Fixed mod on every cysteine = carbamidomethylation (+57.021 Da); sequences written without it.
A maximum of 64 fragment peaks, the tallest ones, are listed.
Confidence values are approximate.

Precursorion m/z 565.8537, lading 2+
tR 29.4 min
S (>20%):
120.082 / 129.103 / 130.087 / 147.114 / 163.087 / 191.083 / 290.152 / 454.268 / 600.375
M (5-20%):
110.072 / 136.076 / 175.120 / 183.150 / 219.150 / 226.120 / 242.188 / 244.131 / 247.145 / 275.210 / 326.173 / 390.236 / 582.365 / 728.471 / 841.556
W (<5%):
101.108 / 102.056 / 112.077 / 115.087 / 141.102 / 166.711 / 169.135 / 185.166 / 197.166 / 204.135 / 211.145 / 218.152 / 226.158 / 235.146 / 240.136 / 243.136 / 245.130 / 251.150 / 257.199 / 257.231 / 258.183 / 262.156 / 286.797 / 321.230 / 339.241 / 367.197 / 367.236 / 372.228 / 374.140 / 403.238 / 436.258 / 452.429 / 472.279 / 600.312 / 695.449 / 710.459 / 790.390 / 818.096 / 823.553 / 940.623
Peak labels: 147.114 is y1 +K, 275.210 is y2 +K, 390.236 is y3 +D, 600.375 is y5 +PI, 728.471 is y6 +K, 841.556 is y7 +I, 940.623 is y8 +V, 191.083 is b1 +(carb)-F, 290.152 is b2 +V, 403.238 is b3 +I, 129.103 is y1-H2O, 130.087 is y1-NH3, 257.199 is y2-H2O, 258.183 is y2-NH3, 372.228 is y3-H2O, 582.365 is y5-H2O, 710.459 is y6-H2O, 163.087 is a1, 262.156 is a2, 183.150 is int PI-CO, 211.145 is int PI, 226.158 is int KP, 242.188 is int IK, 244.131 is int DK, 326.173 is int PID, 339.241 is int IKP, 454.268 is int KPID, 101.108 is Imm-K, 120.082 is Imm-F
Match: (carb)-FVIKPIDKK (prob. 99%)
PTMs: carbamylation on the N-terminus; Molecular formula: C54H91N13O13; Intensity explained: 81%; Backbone bonds with an ion: 7 of 8

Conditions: The analysed material came from Homo sapiens. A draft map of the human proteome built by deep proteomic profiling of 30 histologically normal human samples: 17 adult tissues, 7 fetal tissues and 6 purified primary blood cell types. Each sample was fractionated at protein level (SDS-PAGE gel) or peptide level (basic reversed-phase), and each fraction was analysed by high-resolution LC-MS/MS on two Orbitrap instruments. The sample: clinical group: histologically normal; time: adult; material: natural killer cells; extract: basic reversed-phase peptide fractionation; method: basic reversed-phase fractionation, LTQ Orbitrap Velos; fraction: 01. The protease used was trypsin. The spectra were recorded with HCD fragmentation.